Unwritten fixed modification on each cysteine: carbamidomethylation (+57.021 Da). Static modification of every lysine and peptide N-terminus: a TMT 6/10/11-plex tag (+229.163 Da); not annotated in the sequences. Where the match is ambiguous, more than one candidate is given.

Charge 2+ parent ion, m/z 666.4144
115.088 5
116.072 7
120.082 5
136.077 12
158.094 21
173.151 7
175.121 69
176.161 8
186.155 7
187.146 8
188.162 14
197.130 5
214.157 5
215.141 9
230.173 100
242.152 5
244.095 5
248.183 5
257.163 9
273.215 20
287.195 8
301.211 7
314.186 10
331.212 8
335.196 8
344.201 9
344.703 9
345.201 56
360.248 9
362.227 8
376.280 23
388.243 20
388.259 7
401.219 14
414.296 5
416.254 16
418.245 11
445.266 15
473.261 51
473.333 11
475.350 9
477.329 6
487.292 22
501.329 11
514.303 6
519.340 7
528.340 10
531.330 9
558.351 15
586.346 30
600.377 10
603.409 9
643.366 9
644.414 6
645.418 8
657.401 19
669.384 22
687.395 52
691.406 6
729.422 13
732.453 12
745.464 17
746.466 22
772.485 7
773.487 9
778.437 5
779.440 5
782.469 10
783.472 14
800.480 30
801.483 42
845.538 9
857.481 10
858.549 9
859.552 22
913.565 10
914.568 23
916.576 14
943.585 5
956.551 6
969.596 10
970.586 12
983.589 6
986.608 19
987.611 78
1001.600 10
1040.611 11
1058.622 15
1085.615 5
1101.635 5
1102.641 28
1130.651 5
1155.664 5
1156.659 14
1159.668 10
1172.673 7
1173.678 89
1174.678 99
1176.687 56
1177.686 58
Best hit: WAIEQVK (high)
Calculated mass: 1330.8015 Da | Error: +9.6 ppm | Explained intensity: 15% | Backbone bonds with an ion: 6 of 6 | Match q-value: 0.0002 | From protein: Primosome, DnaD subunit (Dhaf_2786, B8FX91) | Position in protein: 115-121 | Organism: Desulfitobacterium hafniense | Measured neutral mass: 1330.814 Da | Residues whose order the peaks leave open: none
Peak annotations:
- 230.173: cleaved tag
- 376.280: y1
- 388.259: a1
- 416.254: b1
- 475.350: y2
- 487.292: b2
- 600.377: b3
- 603.409: y3
- 729.422: b4
- 732.453: y4
- 845.538: y5
- 857.481: b5
- 916.576: y6
- 956.551: b6
Probable co-eluting peptide: DQITILSGVR, charge 2, m/z 665.91; its peaks: y1 175.121, y3 331.212, y4 418.245, b2 473.261, y5 531.330, b3 586.346, y6 644.414, b4 687.395, y7 745.464, b5 800.480, y8 858.549, b6 913.565, y9 986.608

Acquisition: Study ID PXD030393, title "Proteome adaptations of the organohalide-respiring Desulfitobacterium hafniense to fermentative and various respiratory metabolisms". The sample derives from Desulfitobacterium hafniense DCB-2. The sample: strain: DCB-2; material: cells; extract: OFF-Gel peptide fraction; fraction: 07. Protein digestion was performed with trypsin. How were the spectra acquired? On Orbitrap Fusion Lumos, using HCD.